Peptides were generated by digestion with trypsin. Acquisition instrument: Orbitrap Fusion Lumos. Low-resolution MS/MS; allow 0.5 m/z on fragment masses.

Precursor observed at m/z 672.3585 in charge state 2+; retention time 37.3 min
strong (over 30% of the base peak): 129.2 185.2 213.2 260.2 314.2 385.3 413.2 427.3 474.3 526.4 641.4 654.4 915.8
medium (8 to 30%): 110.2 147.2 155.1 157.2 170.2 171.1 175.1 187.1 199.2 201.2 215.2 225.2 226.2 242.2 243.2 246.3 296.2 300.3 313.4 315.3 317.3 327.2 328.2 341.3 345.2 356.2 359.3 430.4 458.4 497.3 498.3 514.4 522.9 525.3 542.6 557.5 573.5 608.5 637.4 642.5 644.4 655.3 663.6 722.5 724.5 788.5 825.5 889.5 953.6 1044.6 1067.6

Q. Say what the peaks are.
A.
  175.1 y1 +R
  246.3 y2 +A
  317.3 y3 +A
  641.4 y6 +PQV
  788.5 y7 +M(+15.99)
  889.5 y8 +T
  213.2 b2 +VL
  327.2 b3 +N
  157.2 y1-H2O
  300.3 y3-NH3
  526.4 y5-H2O
  185.2 a2
  427.3 a4
  663.6 parent-H2O 2+
  642.5 y6 13C

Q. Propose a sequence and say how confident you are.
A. VLNQTM(+15.99)PQVAAR (0.99)

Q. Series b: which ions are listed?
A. b2 and b3.

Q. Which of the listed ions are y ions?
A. y1, y2, y3, y6, y7 and y8.

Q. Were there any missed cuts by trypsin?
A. No missed cleavages.